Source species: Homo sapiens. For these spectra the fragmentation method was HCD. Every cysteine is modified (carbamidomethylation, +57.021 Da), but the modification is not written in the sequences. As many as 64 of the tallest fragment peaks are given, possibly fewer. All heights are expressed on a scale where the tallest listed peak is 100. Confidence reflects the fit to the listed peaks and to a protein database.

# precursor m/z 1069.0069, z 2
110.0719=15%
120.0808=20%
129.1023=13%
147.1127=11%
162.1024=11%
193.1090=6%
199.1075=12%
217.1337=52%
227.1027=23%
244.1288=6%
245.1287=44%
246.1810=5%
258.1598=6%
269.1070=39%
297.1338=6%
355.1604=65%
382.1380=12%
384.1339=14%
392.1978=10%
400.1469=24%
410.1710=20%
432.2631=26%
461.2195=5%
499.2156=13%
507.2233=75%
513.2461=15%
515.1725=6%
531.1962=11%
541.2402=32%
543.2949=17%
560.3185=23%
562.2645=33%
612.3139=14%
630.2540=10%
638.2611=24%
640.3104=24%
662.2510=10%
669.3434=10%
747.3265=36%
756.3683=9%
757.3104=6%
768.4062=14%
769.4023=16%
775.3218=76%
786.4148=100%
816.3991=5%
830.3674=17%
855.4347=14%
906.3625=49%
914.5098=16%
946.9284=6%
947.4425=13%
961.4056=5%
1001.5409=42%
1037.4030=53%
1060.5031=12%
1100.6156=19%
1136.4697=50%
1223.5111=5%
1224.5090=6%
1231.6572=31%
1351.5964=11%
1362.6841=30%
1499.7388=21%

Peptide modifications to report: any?
No, none to report.

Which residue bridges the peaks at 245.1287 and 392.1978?
Here the gap is 147.0691, a match for phenylalanine (F) with its residue mass of 147.0684.

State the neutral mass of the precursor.
M = (m/z − 1.00728) × 2 = 2135.999 Da.

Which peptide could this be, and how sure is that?
PFFDMHMMVSKPEQWVK, very strong

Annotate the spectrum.
m/z 110.0719: immonium H
m/z 120.0808: immonium F
m/z 129.1023: y1-H2O
m/z 147.1127: y1
m/z 199.1075: int. PE-CO
m/z 217.1337: a2
m/z 227.1027: int. PE
m/z 245.1287: b2
m/z 246.1810: y2
m/z 269.1070: int. MH
m/z 355.1604: int. PEQ
m/z 384.1339: int. DMH
m/z 392.1978: b3
m/z 400.1469: int. MHM
m/z 410.1710: int. FFD
m/z 432.2631: y3
m/z 499.2156: int. HMMV
m/z 507.2233: b4
m/z 515.1725: int. DMHM
m/z 541.2402: int. PEQW
m/z 543.2949: y4-NH3
m/z 560.3185: y4
m/z 638.2611: b5
m/z 640.3104: int. PEQWV
m/z 747.3265: a6
m/z 757.3104: b6-H2O
m/z 768.4062: y6-H2O
m/z 775.3218: b6
m/z 786.4148: y6
m/z 906.3625: b7
m/z 914.5098: y7
m/z 1001.5409: y8
m/z 1037.4030: b8
m/z 1060.5031: p-NH3++
m/z 1100.6156: y9
m/z 1136.4697: b9
m/z 1223.5111: b10
m/z 1224.5090: b10 13C
m/z 1231.6572: y10
m/z 1351.5964: b11
m/z 1362.6841: y11
m/z 1499.7388: y12